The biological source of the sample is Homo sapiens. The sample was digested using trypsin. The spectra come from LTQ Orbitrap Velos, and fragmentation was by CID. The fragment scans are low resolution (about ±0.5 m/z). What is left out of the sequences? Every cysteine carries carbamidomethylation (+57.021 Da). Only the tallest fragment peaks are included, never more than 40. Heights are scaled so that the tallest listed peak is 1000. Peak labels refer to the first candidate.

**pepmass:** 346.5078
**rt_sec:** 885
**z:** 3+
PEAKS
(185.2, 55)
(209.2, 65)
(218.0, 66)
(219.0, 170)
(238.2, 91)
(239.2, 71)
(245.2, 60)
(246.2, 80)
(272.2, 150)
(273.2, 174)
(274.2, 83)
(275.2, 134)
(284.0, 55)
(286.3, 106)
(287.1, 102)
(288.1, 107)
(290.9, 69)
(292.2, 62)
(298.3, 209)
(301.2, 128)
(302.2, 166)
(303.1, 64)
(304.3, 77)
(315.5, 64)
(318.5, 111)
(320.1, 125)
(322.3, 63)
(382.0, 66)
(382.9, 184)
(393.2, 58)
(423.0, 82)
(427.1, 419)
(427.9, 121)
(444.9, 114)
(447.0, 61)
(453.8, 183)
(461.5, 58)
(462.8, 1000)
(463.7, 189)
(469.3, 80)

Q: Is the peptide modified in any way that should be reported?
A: Yes, list a heavy SILAC label on R8.

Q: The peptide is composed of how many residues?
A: Number of residues: 8.

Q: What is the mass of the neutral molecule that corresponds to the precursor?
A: In daltons, 1036.502, from (m/z − 1.00728) × 3.

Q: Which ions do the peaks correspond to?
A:
mz,ion
298.3,y2+
322.3,b3+
462.8,y7++

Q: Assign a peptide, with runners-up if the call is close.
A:
1) LAHCEELR[+10.0083] | 0.95

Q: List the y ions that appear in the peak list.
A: y2 and y7.

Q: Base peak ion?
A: m/z 462.8 is assigned as y7++, that is, the last 7 residues (AHCEELR), charge 2+.